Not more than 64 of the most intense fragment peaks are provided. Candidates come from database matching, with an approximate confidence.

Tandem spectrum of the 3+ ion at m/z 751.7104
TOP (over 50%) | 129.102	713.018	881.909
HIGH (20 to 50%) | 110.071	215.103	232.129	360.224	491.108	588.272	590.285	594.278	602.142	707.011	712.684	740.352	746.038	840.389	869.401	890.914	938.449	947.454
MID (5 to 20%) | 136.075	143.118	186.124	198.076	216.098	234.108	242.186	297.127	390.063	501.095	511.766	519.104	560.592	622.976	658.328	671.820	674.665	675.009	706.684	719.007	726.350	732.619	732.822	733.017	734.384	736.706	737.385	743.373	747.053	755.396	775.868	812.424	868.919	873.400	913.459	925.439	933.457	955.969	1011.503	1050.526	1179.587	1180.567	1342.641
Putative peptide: RLNFSHGTHEYHAETIKNV
Estimated confidence: firm
Alternatives: none
PTMs: none | Precursor mass error: +0.3 ppm | Matched intensity: 42% | Bond coverage: 12 of 18 | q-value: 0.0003 | From protein: Pyruvate kinase PKM (PKM, P14618) | Position in protein: 73-91 | Stretches of unproven order: R1-H6, N18-V19
Fragment matches: 232.13 = y2 | 360.22 = y3 | 755.40 = b6 | 812.42 = b7 | 913.46 = b8 | 1050.53 = b9 | 590.29 = b10++ | 1342.64 = b11 | 671.82 = b11++ | 740.35 = b12++ | 775.87 = b13++ | 840.39 = b14++ | 890.91 = b15++ | 947.45 = b16++ | 1011.50 = b17++ | 215.10 = y2-NH3 | 737.39 = b6-H2O | 881.91 = b15-H2O++ | 938.45 = b16-H2O++ | 746.04 = precursor-NH3+++ | 242.19 = int IK | 110.07 = immonium H | 136.08 = immonium Y

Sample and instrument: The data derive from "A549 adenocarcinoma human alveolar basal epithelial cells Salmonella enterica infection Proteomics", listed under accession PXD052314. Organisms in this study: Escherichia coli and Homo sapiens. Sample conditions: strain: A549; material: cells. Digestion protocol: none (no protease). MS/MS on Orbitrap Exploris 480, fragmentation by HCD.